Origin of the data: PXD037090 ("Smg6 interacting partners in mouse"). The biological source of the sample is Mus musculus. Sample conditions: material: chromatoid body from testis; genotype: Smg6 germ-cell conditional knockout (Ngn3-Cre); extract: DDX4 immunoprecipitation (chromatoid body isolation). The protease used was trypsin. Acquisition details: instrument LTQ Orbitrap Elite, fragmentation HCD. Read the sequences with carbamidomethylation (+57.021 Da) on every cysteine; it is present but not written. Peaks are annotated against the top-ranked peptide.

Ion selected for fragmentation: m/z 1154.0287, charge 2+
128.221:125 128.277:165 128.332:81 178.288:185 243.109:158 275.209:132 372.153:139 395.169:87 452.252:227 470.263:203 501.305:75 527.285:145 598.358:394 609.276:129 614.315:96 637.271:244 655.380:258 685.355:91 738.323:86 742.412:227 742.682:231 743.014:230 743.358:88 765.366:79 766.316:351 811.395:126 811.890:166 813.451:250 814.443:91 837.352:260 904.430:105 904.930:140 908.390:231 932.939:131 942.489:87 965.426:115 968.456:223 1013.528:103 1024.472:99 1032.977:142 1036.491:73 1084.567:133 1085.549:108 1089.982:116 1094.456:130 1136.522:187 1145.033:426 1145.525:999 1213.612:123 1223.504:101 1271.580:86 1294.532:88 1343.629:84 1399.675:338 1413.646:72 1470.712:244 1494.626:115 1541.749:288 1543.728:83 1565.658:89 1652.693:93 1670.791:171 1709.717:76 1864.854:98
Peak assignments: 275.21 (y2 +KK); 501.31 (y4 +PE); 598.36 (y5 +P); 655.38 (y6 +G); 742.41 (y7 +S); 813.45 (y8 +A); 942.49 (y9 +E); 1013.53 (y10 +A); 1084.57 (y11 +A); 1213.61 (y12 +E); 1399.68 (y14 +GE); 1470.71 (y15 +A); 1541.75 (y16 +A); 1670.79 (y17 +E); 904.43 (y18(2+) +H); 932.94 (y19(2+) +G); 968.46 (y20(2+) +A); 1032.98 (y21(2+) +E); 243.11 (b2 +NQ); 372.15 (b3 +E); 637.27 (b6 +AGH); 766.32 (b7 +E); 837.35 (b8 +A); 908.39 (b9 +A); 1094.46 (b11 +GE); 1223.50 (b12 +E); 1294.53 (b13 +A); 1494.63 (b15 +AE); 1565.66 (b16 +A); 1652.69 (b17 +S); 1709.72 (b18 +G); 1024.47 (y21-NH3(2+)); 609.28 (a6); 738.32 (a7); 1145.03 (prec-H2O(2+)); 1145.53 (prec-NH3(2+)); 395.17 (internal-EAGH); 452.25 (internal-PPEK); 904.93 (y18(2+) 13C)
Ranked matches:
#1 NQEAGHEAAGEEAAEASGPPEKK, probability 99%
PTMs: none
Mass error: +0.8 ppm
Explained intensity: 71%
Backbone bonds with an ion: 18 of 22
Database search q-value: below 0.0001
Species: Mus musculus
Residues the ladder does not order: N1-Q2, G10-E11, P20-E21